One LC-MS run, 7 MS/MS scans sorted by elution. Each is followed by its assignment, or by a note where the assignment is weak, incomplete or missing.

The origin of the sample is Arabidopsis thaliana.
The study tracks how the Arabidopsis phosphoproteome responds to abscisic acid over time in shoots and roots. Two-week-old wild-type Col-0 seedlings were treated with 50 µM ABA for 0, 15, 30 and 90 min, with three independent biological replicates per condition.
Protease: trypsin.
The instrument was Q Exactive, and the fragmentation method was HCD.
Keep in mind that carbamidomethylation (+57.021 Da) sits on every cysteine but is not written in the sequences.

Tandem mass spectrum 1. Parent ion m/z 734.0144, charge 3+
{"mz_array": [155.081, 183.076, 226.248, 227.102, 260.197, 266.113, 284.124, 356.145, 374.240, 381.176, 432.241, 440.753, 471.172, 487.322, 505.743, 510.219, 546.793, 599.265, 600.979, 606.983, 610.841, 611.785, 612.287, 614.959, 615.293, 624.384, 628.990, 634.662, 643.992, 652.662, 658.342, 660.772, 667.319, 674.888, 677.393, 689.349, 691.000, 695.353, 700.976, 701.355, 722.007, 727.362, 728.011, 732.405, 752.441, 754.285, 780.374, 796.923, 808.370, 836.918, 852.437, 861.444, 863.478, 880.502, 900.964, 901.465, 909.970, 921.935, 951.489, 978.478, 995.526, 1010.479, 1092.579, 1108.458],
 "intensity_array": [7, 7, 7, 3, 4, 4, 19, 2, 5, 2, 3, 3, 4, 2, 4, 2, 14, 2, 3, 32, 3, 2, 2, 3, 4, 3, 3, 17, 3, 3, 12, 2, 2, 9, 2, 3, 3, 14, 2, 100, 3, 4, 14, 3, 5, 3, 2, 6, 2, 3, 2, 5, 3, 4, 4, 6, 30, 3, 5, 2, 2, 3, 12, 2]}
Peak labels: 260.197 [y2], 374.240 [y3], 487.322 [y4], 624.384 [y5], 752.441 [y7], 880.502 [y8], 440.753 [y8²⁺], 995.526 [y9], 1092.579 [y10], 546.793 [y10²⁺], 610.841 [y11²⁺], 674.888 [y12²⁺], 732.405 [y13²⁺], 796.923 [y14²⁺], 861.444 [y15²⁺], 909.970 [y16²⁺], 606.983 [y16³⁺], 667.319 [y17³⁺], 691.000 [y18³⁺], 1108.458 [b9], 660.772 [b11²⁺], 863.478 [y8-NH3], 432.241 [y8-NH3²⁺], 852.437 [y15-H2O²⁺], 900.964 [y16-H2O²⁺], 901.465 [y16-NH3²⁺], 951.489 [y17-H3PO4²⁺], 183.076 [b2-H2O], 284.124 [b3-H3PO4], 381.176 [b4-H3PO4], 510.219 [b5-H3PO4], 754.285 [b7-H3PO4], 1010.479 [b9-H3PO4], 505.743 [b9-H3PO4²⁺], 611.785 [b11-H3PO4²⁺], 808.370 [b15-H3PO4²⁺], 921.935 [b17-H3PO4²⁺], 978.478 [b18-H3PO4²⁺], 701.355 [precursor-H3PO4³⁺], 728.011 [precursor-H2O³⁺], 227.102 [internal-PE], 356.145 [internal-PEE], 471.172 [internal-PEED], 599.265 [internal-PEEDK], 727.362 [internal-PEEDKK], 612.287 [b11-H3PO4²⁺ 13C]
What it could be:
* [+42.0106]-SAT[+79.9663]PEEDKKPDQGAHINLK (0.80)
* [+42.0106]-S[+79.9663]ATPEEDKKPDQGAHINLK (0.20)
Same sequence; the site is what is uncertain.
Protein match: Small ubiquitin-related modifier 2 (SUMO2, Q9FLP6); Location: 2-20; Neutral mass: 2199.021 Da

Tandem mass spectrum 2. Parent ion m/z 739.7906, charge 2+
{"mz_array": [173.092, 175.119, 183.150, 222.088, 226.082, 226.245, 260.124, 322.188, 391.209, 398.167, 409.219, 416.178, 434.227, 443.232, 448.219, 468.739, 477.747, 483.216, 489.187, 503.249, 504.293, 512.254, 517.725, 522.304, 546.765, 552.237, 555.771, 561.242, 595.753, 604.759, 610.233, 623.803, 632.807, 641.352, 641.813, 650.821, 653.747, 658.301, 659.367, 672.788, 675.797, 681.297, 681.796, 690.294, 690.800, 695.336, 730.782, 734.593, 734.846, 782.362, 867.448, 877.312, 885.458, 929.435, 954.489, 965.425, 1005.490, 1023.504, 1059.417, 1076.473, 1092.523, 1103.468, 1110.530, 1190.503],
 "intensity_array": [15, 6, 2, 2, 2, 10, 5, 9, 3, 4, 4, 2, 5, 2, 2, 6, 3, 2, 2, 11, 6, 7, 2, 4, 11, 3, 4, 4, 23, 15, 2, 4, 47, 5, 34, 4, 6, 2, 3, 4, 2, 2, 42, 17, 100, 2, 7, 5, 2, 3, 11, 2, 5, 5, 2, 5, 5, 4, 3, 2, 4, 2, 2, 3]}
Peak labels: 175.119 [y1], 322.188 [y2], 489.187 [y3], 965.425 [y7], 483.216 [y7²⁺], 610.233 [y9²⁺], 653.747 [y10²⁺], 173.092 [b2], 260.124 [b3], 877.312 [b8], 391.209 [y3-H3PO4], 504.293 [y4-H3PO4], 641.352 [y5-H3PO4], 867.448 [y7-H3PO4], 434.227 [y7-H3PO4²⁺], 954.489 [y8-H3PO4], 477.747 [y8-H3PO4²⁺], 517.725 [y8-H2O²⁺], 561.242 [y9-H3PO4²⁺], 604.759 [y10-H3PO4²⁺], 416.178 [b5-H3PO4], 1059.417 [b10-H3PO4], 690.800 [precursor-H3PO4²⁺], 730.782 [precursor-H2O²⁺]
What it could be:
* TASS[+79.9663]SPEHLS[+79.9663]FR (0.70)
* TASSS[+79.9663]PEHLS[+79.9663]FR (0.25)
Same sequence; the site is what is uncertain.
Neutral mass: 1477.567 Da

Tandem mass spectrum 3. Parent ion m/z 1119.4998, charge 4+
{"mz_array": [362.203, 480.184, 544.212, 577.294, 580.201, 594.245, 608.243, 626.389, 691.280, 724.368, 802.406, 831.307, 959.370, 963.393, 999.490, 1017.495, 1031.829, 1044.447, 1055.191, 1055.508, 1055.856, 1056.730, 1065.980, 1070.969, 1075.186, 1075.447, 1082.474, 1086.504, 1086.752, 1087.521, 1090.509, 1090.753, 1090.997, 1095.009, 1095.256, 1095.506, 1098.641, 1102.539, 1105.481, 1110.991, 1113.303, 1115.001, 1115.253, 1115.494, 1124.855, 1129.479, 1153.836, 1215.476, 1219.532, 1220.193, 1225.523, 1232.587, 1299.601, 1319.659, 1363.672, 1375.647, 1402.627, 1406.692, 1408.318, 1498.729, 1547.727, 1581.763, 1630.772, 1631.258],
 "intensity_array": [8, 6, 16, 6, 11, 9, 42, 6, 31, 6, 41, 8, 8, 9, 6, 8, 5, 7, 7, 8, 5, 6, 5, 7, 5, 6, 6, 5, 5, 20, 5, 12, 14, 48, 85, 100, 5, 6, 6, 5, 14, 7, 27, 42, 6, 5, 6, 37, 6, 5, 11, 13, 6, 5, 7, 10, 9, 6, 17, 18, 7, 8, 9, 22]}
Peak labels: 362.203 [y3], 577.294 [y5], 802.406 [y7], 1017.495 [y9], 1232.587 [y11], 1102.539 [y19²⁺], 1319.659 [y23²⁺], 1406.692 [y25²⁺], 1498.729 [y27²⁺], 999.490 [y27³⁺], 1630.772 [y29²⁺], 1087.521 [y29³⁺], 1408.318 [y37³⁺], 580.201 [b5], 831.307 [b7], 959.370 [b8], 480.184 [b8²⁺], 544.212 [b9²⁺], 1215.476 [b10], 608.243 [b10²⁺], 1581.763 [y29-H3PO4²⁺], 691.280 [b12-H3PO4²⁺], 1095.009 [precursor-H3PO4⁴⁺], 1115.001 [precursor-H2O⁴⁺], 1115.253 [precursor-NH3⁴⁺], 1095.256 [precursor-H3PO4⁴⁺ 13C], 1095.506 [precursor-H3PO4⁴⁺ 13C2], 1115.494 [precursor-NH3⁴⁺ 13C]
What it could be:
* HDPDDNHQQQPS[+79.9663]PSSSSSLFSLHQHQQLSQSQPQSQSQK (0.90)
Theoretical neutral mass: 4473.9596 Da; Precursor error: +2.3 ppm; Neutral mass: 4473.970 Da

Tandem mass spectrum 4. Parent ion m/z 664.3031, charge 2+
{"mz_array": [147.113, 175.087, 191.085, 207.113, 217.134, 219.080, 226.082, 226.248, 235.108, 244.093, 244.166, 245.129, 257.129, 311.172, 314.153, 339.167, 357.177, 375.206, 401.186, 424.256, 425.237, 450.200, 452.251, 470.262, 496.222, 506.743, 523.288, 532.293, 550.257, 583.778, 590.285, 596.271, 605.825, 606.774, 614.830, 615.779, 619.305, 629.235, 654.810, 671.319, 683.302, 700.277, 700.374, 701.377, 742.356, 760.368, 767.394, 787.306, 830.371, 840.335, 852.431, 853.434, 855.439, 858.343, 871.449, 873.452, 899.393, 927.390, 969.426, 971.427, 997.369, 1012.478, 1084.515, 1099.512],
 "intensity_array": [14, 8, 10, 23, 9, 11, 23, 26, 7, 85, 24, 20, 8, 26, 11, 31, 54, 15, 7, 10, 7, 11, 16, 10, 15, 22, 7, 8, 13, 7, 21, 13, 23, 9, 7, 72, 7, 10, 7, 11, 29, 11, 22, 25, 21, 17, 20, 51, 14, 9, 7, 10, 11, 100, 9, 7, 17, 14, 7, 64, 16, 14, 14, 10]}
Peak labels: 147.113 [y1], 375.206 [y3], 629.235 [y5], 700.277 [y6], 787.306 [y7], 858.343 [y8], 971.427 [y9], 1084.515 [y10], 244.093 [b2], 357.177 [b3], 470.262 [b4], 760.368 [y8-H3PO4], 840.335 [y8-H2O], 873.452 [y9-H3PO4], 226.082 [b2-H2O], 339.167 [b3-H2O], 452.251 [b4-H2O], 523.288 [b5-H2O]
What it could be:
* ENIIASASS[+79.9663]PMK (0.80)
* ENIIASAS[+79.9663]SPMK (0.20)
Same sequence; the site is what is uncertain.
Neutral mass: 1326.592 Da

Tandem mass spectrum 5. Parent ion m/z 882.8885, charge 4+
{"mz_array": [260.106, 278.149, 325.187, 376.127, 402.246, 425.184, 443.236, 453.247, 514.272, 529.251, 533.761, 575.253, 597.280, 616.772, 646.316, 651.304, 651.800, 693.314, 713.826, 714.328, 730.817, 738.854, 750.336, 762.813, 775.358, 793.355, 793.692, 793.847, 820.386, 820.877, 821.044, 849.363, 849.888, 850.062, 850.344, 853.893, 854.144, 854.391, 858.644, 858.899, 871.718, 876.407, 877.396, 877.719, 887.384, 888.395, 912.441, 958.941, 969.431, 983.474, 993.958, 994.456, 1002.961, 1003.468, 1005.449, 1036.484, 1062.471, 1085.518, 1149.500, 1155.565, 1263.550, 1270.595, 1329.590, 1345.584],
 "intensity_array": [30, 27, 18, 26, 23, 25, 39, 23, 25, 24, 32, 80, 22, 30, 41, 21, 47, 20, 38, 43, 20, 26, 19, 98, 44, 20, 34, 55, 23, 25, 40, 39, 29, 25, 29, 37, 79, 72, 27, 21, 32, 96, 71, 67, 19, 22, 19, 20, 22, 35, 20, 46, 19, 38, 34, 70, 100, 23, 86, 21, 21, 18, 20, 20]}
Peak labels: 443.236 [y5], 1149.500 [y11], 575.253 [y11²⁺], 762.813 [y14²⁺], 1002.961 [b19²⁺], 850.344 [y8-H2O], 616.772 [y12-H3PO4²⁺], 1329.590 [y13-H3PO4], 713.826 [y14-H3PO4²⁺], 730.817 [y14-CH4SO²⁺], 969.431 [y18-H3PO4²⁺], 529.251 [b5-H2O], 1036.484 [b11-NH3], 738.854 [b15-NH3²⁺], 820.386 [b16-NH3²⁺], 993.958 [b19-H2O²⁺], 994.456 [b19-NH3²⁺], 376.127 [internal-PPT[+79.9663]], 714.328 [y14-H3PO4²⁺ 13C], 1003.468 [b19²⁺ 13C]
What it could be:
* QPPSHPPPGSAPSQQYYNAPPT[+79.9663]PPSM[+15.9949]YDGPGGR (0.60)
Neutral mass: 3527.525 Da

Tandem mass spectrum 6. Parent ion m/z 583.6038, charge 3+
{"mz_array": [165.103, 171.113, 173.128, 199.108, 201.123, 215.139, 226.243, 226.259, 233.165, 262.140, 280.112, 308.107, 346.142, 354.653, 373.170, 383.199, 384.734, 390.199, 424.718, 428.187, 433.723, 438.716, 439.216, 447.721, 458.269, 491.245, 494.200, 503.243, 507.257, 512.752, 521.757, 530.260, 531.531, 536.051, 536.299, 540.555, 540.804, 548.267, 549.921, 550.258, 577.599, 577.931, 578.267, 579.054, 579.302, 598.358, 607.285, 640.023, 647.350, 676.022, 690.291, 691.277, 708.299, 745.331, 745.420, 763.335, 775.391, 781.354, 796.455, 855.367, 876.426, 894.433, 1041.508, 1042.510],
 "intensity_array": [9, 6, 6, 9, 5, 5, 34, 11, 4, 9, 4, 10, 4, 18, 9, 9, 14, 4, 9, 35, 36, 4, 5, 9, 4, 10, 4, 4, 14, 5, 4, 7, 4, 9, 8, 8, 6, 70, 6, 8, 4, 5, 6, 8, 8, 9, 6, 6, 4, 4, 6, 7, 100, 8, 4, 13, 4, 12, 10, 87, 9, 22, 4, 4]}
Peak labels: 262.140 [y2], 390.199 [y3], 491.245 [y4], 548.267 [y5], 708.299 [y6], 354.653 [y6²⁺], 855.367 [y7], 428.187 [y7²⁺], 549.921 [y14³⁺], 199.108 [b2], 494.200 [b4], 607.285 [b5], 781.354 [b7], 894.433 [b8], 447.721 [b8²⁺], 1041.508 [b9], 373.170 [y3-NH3], 530.260 [y5-H2O], 690.291 [y6-H2O], 691.277 [y6-NH3], 346.142 [y6-NH3²⁺], 775.391 [y14-H3PO4²⁺], 763.335 [b7-H2O], 796.455 [b8-H3PO4], 876.426 [b8-H2O], 438.716 [b8-H2O²⁺], 171.113 [a2], 577.599 [precursor-H2O³⁺], 577.931 [precursor-NH3³⁺], 173.128 [internal-IS-CO], 201.123 [internal-IS], 280.112 [internal-FC-CO], 308.107 [internal-FC], 550.258 [y14³⁺ 13C], 578.267 [precursor-NH3³⁺ 13C], 1042.510 [b9 13C]
What it could be:
* TPS[+79.9663]KISSIFCGTQDK (0.85)
* T[+79.9663]PSKISSIFCGTQDK (0.10)
Same sequence; the site is what is uncertain.
Theoretical neutral mass: 1747.7852 Da; Precursor error: +2.5 ppm; Neutral mass: 1747.790 Da

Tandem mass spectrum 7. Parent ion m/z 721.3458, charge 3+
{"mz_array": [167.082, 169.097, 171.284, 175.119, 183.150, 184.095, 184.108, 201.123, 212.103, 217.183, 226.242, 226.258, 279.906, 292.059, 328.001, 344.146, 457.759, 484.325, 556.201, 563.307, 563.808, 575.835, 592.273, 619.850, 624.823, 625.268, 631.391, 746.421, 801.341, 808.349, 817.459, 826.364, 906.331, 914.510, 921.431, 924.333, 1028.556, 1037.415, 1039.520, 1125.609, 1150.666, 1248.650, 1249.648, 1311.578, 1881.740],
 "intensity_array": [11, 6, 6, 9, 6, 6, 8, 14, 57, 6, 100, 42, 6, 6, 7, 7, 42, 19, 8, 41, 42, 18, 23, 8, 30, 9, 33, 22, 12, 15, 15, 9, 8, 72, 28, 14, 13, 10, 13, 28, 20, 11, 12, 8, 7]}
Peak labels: 175.119 [y1], 484.325 [y4], 631.391 [y5], 746.421 [y6], 817.459 [y7], 914.510 [y8], 457.759 [y8²⁺], 1028.556 [y9], 1125.609 [y10], 563.307 [y10²⁺], 619.850 [y11²⁺], 924.333 [b9], 1037.415 [b10], 826.364 [b9-H3PO4], 906.331 [b9-H2O], 563.808 [y10²⁺ 13C]
What it could be:
* AS[+79.9663]SGPDLSEIPNPADFPVIR (0.40)
* ASS[+79.9663]GPDLSEIPNPADFPVIR (0.40)
* ASSGPDLS[+79.9663]EIPNPADFPVIR (0.10)
Same sequence; the site is what is uncertain.
Neutral mass: 2161.016 Da